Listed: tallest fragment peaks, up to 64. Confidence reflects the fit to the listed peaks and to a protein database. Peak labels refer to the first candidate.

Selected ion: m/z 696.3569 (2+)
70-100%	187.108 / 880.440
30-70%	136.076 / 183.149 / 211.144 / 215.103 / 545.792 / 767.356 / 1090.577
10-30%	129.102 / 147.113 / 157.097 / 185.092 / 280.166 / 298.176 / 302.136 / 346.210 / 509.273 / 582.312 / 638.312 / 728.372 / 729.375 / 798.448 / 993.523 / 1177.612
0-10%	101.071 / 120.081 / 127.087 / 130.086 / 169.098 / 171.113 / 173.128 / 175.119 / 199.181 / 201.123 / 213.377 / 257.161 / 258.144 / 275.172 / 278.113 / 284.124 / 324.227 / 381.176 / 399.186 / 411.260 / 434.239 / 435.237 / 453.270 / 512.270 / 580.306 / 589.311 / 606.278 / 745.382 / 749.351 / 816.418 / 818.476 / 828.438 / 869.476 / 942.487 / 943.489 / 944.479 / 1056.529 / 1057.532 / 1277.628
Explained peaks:
y1 +K	147.113
y2 +Q	275.172
y3 +A	346.210
y4 +Y	509.273
y5 +E	638.312
y6 +E	767.356
y7 +I	880.440
y8 +I	993.523
y9 +P	1090.577
y9^2	545.792
y10 +S	1177.612
y10^2	589.311
b2 +DV	215.103
b3 +S	302.136
b4 +P	399.186
b5 +I	512.270
y1-H2O	129.102
y1-NH3	130.086
y2-H2O	257.161
y2-NH3	258.144
y6-H2O	749.351
y10-H2O^2	580.306
b3-H2O	284.124
b4-H2O	381.176
a2	187.108
int SP-CO	157.097
int PI-CO	183.149
int SP	185.092
int PI	211.144
int SPI-H2O	280.166
int SPI	298.176
int PII	324.227
int SPII	411.260
int PIIE	453.270
int PIIEE	582.312
int PIIEEY	745.382
imm Q	101.071
imm Y	136.076
Interpretation: DVSPIIEEYAQK, probability 99%
Share of listed intensity explained: 82%
Bond coverage: 10 of 11
Precursor neutral mass: 1390.699 Da

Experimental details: The sample was sourced from Maribacter sp. MAR_2009_72. Sample conditions: strain: MAR_2009_72 (DSM 29384); material: cells; medium: HaHa_100V with 0.3 g/L casamino acids; treatment: galactose; dose: 2 g/L; time: harvest at OD600 0.25. Digestion enzyme: trypsin. The fragmentation method was HCD, and the measurements were made on Q Exactive HF.